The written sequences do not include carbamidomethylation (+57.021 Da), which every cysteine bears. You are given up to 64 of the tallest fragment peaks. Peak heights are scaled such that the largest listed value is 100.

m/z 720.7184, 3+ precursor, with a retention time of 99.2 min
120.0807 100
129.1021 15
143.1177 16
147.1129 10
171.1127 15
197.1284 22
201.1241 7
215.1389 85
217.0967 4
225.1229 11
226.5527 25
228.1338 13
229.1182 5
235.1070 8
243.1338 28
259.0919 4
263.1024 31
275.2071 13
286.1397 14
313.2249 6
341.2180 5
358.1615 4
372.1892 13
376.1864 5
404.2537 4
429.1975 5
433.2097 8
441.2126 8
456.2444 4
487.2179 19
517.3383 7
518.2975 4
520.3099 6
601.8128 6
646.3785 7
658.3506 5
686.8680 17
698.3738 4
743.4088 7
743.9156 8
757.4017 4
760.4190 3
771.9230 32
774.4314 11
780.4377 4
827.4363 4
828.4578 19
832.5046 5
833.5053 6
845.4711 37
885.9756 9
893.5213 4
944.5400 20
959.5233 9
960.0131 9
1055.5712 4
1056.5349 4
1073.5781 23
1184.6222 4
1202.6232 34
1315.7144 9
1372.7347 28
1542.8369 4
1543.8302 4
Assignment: ELFDLGLGLEEVAQELEKK (prob. 99%)
Modified residues: none | Molecular formula: C97H158N22O33 | Theoretical neutral mass: 2159.1362 Da | Error: -1.3 ppm | Explained intensity: 87% | Backbone bonds with an ion: 17 of 18 | Measured neutral mass: 2159.133 Da
Fragment assignments:
120.0807 Imm-F
129.1021 y1-H2O
143.1177 LG-CO internal
147.1129 y1
171.1127 LG internal
201.1241 DL-CO internal
215.1389 a2
225.1229 b2-H2O
228.1338 GLG internal
229.1182 DL internal
235.1070 FD-CO internal
243.1338 b2
259.0919 EE internal
263.1024 FD internal
275.2071 y2
286.1397 DLG internal
341.2180 LGLG internal
358.1615 EEV internal
372.1892 b3-H2O
376.1864 LFD internal
404.2537 y3
429.1975 GLEE internal
433.2097 FDLG internal
487.2179 b4-H2O
517.3383 y4
601.8128 y10²⁺
646.3785 y5
658.3506 y11²⁺
686.8680 y12²⁺
743.4088 y13²⁺
743.9156 y13²⁺ isotope
757.4017 y6-NH3
771.9230 y14²⁺
774.4314 y6
827.4363 b8-H2O
828.4578 y15²⁺
845.4711 y7
885.9756 y16²⁺
944.5400 y8
959.5233 y17²⁺
1055.5712 y9-H2O
1073.5781 y9
1184.6222 y10-H2O
1202.6232 y10
1315.7144 y11
1372.7347 y12
1542.8369 y14
1543.8302 y14 isotope

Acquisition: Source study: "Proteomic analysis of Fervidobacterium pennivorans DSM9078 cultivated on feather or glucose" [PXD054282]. The sample analysed here came from Fervidobacterium pennivorans DSM 9078. Sample details: strain: DSM 9078; genome: CP003260. The sample was digested using trypsin. Acquired on Orbitrap Exploris 480.